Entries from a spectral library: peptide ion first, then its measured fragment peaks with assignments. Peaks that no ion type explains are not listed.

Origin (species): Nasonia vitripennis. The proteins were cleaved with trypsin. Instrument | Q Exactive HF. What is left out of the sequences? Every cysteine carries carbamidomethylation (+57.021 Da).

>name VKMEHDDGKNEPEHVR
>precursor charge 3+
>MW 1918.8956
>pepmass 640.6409
MZ | rel_int | Annotation
:--- | :--- | :---
175.119 | 0.20 | y1
228.170 | 0.19 | b2
274.190 | 0.06 | y2
319.173 | 0.09 | y5 2+
411.245 | 0.10 | y3
533.276 | 0.19 | y9 2+
607.615 | 0.09 | y15 3+
637.340 | 1.00 | y5
716.834 | 0.34 | y12 2+
766.374 | 0.22 | y6
781.355 | 0.09 | y13 2+
838.356 | 0.07 | b7-NH3
846.869 | 0.60 | y14 2+
855.375 | 0.08 | b7
880.421 | 0.40 | y7
$$$$
Confidence: high

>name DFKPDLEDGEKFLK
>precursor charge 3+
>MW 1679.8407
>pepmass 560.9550
MZ | rel_int | Annotation
:--- | :--- | :---
120.081 | 0.13 | Imm-F
129.102 | 1.00 | y1-H2O
130.086 | 0.13 | y1-NH3
147.113 | 0.16 | y1
185.091 | 0.06 | internal-PD-CO
213.087 | 0.18 | internal-PD
235.107 | 0.29 | a2
260.196 | 0.06 | y2
276.169 | 0.06 | internal-FK
326.171 | 0.07 | internal-PDL
361.216 | 0.09 | y6 2+
407.264 | 0.07 | y3
418.726 | 0.06 | y7 2+
455.211 | 0.05 | internal-PDLE
535.359 | 0.06 | y4
539.789 | 0.03 | y9 2+
570.239 | 0.07 | internal-PDLED
603.276 | 0.11 | b5
636.827 | 0.08 | y11-H2O 2+
645.832 | 0.36 | y11 2+
709.882 | 0.11 | y12 2+
716.359 | 0.13 | b6
721.424 | 0.14 | y6
836.449 | 0.18 | y7
965.498 | 0.09 | y8
1078.582 | 0.06 | y9
1193.598 | 0.06 | y10
$$$$
Confidence: high